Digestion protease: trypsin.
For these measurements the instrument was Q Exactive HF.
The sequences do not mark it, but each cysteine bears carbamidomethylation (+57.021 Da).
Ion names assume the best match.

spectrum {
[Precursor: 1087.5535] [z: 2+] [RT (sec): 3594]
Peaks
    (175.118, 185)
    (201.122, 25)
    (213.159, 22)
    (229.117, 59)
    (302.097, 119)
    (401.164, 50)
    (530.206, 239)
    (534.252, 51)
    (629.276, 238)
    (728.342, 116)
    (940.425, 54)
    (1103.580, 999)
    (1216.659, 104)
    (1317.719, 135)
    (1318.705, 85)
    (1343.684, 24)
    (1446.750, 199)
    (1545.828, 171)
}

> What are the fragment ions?
y9: 1103.580
b5: 530.206
b6: 629.276
y12: 1446.750
y1: 175.118
y13: 1545.828
y11: 1317.719
b3: 302.097
b7: 728.342
y10: 1216.659
internal-VE: 229.117
b9-H2O: 940.425
b4: 401.164
internal-VE-CO: 201.122

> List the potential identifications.
#1 DADVEVVETIPENQALIYR [high, 99%]

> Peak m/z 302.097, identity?
Peak at m/z 302.097, assigned b3: the first 3 residues (DAD), charge 1+.

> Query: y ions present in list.
y1, y9, y10, y11, y12 and y13.